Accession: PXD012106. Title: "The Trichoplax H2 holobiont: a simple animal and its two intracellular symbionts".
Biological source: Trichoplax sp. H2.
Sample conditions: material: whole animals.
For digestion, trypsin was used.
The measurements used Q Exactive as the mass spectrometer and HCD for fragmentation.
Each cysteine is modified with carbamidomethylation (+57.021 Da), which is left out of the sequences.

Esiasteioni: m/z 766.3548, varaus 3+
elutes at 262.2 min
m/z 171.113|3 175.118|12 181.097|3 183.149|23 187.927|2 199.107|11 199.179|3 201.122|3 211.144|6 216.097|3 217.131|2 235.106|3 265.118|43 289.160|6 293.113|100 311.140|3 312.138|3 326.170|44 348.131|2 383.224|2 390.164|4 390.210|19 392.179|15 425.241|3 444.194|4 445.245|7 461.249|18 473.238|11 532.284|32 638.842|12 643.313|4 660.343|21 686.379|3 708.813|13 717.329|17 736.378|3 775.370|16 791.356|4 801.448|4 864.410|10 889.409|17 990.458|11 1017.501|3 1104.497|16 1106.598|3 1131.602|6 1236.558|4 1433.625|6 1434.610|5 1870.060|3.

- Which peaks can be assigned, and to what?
  171.113 (int PT-CO), 175.118 (y1), 181.097 (int PT-H2O), 183.149 (int PI-CO), 199.107 (int PT), 211.144 (int PI), 216.097 (int NT), 265.118 (a2), 289.160 (y2), 293.113 (b2), 326.170 (int EVP), 390.210 (y3), 392.179 (b3), 425.241 (int VPID), 444.194 (int PTMN), 461.249 (y4), 473.238 (int PIDF), 532.284 (y5), 643.313 (y6-NH3), 660.343 (y6), 708.813 (y13-NH3++), 717.329 (y13++), 775.370 (y7), 864.410 (b7), 889.409 (y8), 990.458 (y9), 1104.497 (y10), 1433.625 (y13)

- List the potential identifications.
  YEVPIDFPTMNTNDQAATNR
Probability correct: 0.99
Other candidates: none found

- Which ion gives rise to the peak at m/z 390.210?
  m/z 390.210 represents y3, namely the last 3 residues (TNR), charge 1+.

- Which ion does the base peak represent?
  m/z 293.113 corresponds to b2, i.e. the first 2 residues (YE), charge 1+.